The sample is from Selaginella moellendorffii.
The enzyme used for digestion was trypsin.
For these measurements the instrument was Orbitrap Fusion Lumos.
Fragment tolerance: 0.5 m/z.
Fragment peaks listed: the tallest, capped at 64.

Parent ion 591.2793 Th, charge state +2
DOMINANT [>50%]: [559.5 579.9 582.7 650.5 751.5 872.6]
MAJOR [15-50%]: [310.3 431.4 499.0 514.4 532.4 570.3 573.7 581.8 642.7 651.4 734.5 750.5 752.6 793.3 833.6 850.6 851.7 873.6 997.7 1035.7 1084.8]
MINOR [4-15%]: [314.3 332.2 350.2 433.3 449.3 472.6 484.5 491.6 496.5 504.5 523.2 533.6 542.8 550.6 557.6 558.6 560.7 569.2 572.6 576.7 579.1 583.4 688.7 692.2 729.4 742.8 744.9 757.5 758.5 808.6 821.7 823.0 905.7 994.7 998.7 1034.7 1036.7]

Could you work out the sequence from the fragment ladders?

A neutral mass of 1180.544 Da follows from the precursor at m/z 591.2793 with charge 2+.

y-ion ladder, read starting at the C-terminus, from H2O plus a proton (19.018):
y2 310.3: +291.3 = a gap that could be K/Q + Y
y? 496.5: +186.2 = a gap that could be W, or A + D, or E + G, or S + V
y? 650.5: +154.0 = a gap that could be G + P
y? 751.5: +101.0 = T
y? 850.6: +99.1 = V
y? 997.7: +147.1 = possibly F, or M(+15.99)
y? 1084.8: +87.1 = S
Gap from the last y ion to MH+: 96.8 = P

b ladder from the N-terminus, baseline proton = 1.007:
b? 332.2: +331.2 = a gap (residues unknown)
b? 431.4: +99.2 = V
b? 532.4: +101.0 = T
b? 757.5: +225.1 = a gap that could be K/Q + P
b? 872.6: +115.1 = D
b? 1035.7: +163.1 = Y
From the final b ion to the whole peptide (MH+ minus water): 127.8 = K/Q

b 757.5 plus y 496.5 differs from the neutral mass plus two protons by 71.4 = A

Putting the steps together: PS(147.1 Da)VT(154.0 Da)ADY(K/Q). This is not a full sequence.

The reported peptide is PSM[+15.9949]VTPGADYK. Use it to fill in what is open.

- M[+15.9949]: calculated 147.035, observed 147.1
- PG: calculated 154.074, observed 154.0
The peptide's calculated mass is 1180.543 Da.

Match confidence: 0.99
Assignments: parent-18(2+) at 582.7 | y6 at 650.5 | y7 at 751.5 | b9 at 872.6 | y8 at 850.6 | b5 at 532.4 | y2 at 310.3 | y9 at 997.7 | y6 13C at 651.4 | y8-17 at 833.6 | b5-18 at 514.4 | b9 13C at 873.6 | y7 13C at 752.6 | b4 at 431.4 | y8 13C at 851.7 | b10 at 1035.7 | y10 at 1084.8 | b3 at 332.2 | y9 13C at 998.7 | b10 13C at 1036.7 | b3-18 at 314.3 | b8 at 757.5 | y4 at 496.5 | a5 at 504.5